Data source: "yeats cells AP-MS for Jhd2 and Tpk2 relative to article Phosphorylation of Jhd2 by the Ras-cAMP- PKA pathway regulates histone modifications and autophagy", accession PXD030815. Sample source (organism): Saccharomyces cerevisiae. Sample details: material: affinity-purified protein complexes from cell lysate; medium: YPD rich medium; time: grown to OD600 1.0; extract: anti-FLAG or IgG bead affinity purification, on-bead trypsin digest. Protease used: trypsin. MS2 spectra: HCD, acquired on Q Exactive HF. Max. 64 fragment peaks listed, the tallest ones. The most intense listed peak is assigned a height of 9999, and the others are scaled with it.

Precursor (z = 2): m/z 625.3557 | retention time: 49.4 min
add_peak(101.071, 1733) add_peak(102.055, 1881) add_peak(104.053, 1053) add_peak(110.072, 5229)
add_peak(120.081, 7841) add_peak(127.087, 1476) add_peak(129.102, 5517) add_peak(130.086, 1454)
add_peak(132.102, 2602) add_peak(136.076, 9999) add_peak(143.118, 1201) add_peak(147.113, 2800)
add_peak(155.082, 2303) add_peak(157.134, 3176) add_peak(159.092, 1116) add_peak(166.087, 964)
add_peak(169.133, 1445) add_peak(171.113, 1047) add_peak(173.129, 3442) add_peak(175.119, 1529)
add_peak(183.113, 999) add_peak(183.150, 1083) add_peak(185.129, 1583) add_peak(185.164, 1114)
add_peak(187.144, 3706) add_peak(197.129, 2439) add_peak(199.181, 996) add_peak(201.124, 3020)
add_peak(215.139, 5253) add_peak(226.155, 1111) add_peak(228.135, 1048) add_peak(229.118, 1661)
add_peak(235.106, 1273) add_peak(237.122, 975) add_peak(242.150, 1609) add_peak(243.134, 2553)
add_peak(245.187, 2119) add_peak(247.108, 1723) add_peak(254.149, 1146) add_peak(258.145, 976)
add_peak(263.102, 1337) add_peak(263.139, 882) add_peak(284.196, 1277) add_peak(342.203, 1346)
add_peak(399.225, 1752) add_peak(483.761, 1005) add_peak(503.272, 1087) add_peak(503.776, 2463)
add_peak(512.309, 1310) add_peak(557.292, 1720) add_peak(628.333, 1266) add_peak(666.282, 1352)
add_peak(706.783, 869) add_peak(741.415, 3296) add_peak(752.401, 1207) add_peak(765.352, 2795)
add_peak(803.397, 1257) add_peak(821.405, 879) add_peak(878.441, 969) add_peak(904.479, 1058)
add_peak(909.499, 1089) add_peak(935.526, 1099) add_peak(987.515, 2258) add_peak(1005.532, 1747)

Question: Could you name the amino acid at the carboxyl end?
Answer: Leucine or isoleucine [L/I].

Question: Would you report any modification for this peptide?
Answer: None.

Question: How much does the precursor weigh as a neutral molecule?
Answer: Result 1248.697 Da; calc: (m/z − 1.00728) × 2.

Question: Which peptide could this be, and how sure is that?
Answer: ALKEEGIYTIL (confidence 0.99)

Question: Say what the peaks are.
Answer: 102.06 is immonium E | 132.10 is y1 | 136.08 is immonium Y | 157.13 is a2 | 185.13 is b2 | 245.19 is y2 | 503.27 is b9(2+) | 628.33 is b6 | 741.42 is b7 | 904.48 is b8 | 987.52 is b9-H2O | 1005.53 is b9